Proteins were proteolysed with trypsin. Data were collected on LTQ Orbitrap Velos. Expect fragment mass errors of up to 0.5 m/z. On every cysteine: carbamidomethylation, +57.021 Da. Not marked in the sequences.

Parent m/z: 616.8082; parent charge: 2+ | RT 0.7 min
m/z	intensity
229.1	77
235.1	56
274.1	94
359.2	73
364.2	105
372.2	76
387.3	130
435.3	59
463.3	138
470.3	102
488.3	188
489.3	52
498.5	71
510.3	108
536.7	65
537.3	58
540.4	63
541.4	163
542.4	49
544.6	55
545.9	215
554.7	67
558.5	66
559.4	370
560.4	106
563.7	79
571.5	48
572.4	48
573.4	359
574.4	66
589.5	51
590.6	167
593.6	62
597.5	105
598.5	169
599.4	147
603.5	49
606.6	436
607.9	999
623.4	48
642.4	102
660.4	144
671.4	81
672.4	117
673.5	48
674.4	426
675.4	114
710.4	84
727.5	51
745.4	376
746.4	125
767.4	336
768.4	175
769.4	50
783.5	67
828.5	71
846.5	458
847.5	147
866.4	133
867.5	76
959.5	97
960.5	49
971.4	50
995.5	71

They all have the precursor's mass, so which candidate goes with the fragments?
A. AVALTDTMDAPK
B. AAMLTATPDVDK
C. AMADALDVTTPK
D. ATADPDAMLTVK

B. How many b and y ions does each candidate match? 2 for A, 12 for B, 5 for C and 3 for D.

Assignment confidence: 99%
Assigned peaks: 274.1 -> b(3), 359.2 -> a(4), 364.2 -> y(7)-18(2+), 387.3 -> b(4), 470.3 -> b(5)-18, 488.3 -> b(5), 489.3 -> b(5) 13C, 541.4 -> b(6)-18, 542.4 -> b(6)-18 13C, 545.9 -> y(10)(2+), 559.4 -> b(6), 560.4 -> b(6) 13C, 573.4 -> y(5), 574.4 -> y(5) 13C, 607.9 -> parent-18(2+), 642.4 -> b(7)-18, 660.4 -> b(7), 674.4 -> y(6), 675.4 -> y(6) 13C, 727.5 -> y(7)-18, 745.4 -> y(7), 746.4 -> y(7) 13C, 828.5 -> y(8)-18, 846.5 -> y(8), 847.5 -> y(8) 13C, 959.5 -> y(9), 960.5 -> y(9) 13C